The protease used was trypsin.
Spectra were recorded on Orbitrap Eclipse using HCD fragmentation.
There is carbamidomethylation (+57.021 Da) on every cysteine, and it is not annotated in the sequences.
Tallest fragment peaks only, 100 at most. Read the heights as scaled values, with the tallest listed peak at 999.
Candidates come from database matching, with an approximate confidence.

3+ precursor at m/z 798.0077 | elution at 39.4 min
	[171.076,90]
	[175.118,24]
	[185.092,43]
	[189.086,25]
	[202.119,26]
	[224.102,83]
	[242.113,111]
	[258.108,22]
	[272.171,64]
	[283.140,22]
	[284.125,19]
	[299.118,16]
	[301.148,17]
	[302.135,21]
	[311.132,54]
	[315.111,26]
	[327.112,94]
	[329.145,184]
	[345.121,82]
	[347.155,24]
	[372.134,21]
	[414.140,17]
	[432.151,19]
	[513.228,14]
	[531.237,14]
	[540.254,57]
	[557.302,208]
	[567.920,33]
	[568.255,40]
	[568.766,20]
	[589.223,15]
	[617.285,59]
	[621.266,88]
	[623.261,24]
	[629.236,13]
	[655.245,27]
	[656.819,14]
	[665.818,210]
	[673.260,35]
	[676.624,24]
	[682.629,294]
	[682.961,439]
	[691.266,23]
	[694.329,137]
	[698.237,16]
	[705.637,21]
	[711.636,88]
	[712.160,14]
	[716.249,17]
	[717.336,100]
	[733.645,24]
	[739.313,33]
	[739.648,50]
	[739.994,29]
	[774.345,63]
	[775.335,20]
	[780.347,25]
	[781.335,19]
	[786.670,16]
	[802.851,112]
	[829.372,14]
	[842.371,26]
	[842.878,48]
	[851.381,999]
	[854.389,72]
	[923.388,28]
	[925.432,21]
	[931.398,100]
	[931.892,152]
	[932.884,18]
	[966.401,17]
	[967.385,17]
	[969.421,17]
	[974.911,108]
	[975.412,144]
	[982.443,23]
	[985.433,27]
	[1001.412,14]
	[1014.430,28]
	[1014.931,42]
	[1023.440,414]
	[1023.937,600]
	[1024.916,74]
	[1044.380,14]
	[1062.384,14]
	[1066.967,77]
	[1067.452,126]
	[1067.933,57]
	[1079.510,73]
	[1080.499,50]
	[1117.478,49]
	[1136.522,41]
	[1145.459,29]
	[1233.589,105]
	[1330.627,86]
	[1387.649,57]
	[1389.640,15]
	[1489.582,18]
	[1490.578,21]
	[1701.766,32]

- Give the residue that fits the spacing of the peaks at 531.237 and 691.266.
  For a gap of 160.029, the match is cysteine (C) with carbamidomethylation, with residue mass 160.031.

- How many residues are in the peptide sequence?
  It contains 24 residues.

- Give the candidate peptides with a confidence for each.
  1) ASTSPSCPGCGPPGPGAHCPSTPR (0.99)

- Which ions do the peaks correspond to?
  171.076 (ST-H2O internal), 175.118 (y1), 185.092 (SP internal), 189.086 (ST internal), 242.113 (b3-H2O), 272.171 (y2), 283.140 (GPGA internal), 315.111 (CPG internal), 327.112 (PSC-H2O internal), 329.145 (b4-H2O), 345.121 (PSC internal), 347.155 (b4), 372.134 (PGCG internal), 432.151 (SPSC internal), 513.228 (b6-H2O), 531.237 (b6), 540.254 (y10++), 557.302 (y5), 568.766 (y11++), 617.285 (y12++), 656.819 (y13-H2O++), 665.818 (y13++), 673.260 (b7-H2O), 691.266 (b7), 694.329 (y14++), 711.636 (y21+++), 717.336 (y6), 774.345 (y15++), 802.851 (y16++), 842.371 (y17-H2O++), 842.878 (y17-NH3++), 851.381 (y17++), 854.389 (y7), 925.432 (y8), 931.398 (y18++), 931.892 (y18++ 13C), 966.401 (y19-NH3++), 974.911 (y19++), 975.412 (y19++ 13C), 982.443 (y9), 1001.412 (b21-H2O++), 1014.430 (y20-H2O++), 1014.931 (y20-NH3++), 1023.440 (y20++), 1023.937 (y20++ 13C), 1044.380 (b11-H2O), 1062.384 (b11), 1066.967 (y21++), 1079.510 (y10), 1117.478 (y22++), 1136.522 (y11), 1233.589 (y12), 1330.627 (y13), 1387.649 (y14), 1701.766 (y17)